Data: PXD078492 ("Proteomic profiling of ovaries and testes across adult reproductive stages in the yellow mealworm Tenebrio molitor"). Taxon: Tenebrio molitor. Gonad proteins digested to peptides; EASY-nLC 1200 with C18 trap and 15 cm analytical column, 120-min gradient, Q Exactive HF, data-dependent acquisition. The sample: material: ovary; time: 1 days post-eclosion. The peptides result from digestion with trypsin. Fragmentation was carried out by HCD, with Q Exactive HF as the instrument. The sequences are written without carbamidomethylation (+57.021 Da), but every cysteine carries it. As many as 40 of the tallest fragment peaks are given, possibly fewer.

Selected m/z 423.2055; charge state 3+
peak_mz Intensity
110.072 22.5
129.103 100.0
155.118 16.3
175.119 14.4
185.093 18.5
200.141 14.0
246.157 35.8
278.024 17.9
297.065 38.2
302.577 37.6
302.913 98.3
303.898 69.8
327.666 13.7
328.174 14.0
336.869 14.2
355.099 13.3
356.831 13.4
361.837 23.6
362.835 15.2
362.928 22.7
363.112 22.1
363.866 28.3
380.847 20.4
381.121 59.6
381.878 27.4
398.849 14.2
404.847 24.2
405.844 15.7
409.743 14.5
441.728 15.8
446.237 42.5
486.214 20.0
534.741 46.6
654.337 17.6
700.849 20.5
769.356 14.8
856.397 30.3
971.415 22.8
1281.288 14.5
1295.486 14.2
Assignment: KAPDSDAHAEAR
Probability: 0.99
Elemental formula: C51H82N18O20
Theoretical neutral mass: 1266.5953 Da
Bond coverage: 8 of 11
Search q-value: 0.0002
Observed mass: 1266.595 Da
Order not shown by the fragments: K1-A2, A7-H8, A9-E10
Annotated peaks:
110.072  immonium H
175.119  y1
200.141  b2
246.157  y2
327.666  y6(2+)
356.831  y10(3+)
446.237  y4
486.214  y9(2+)
534.741  y10(2+)
654.337  y6
769.356  y7
856.397  y8
971.415  y9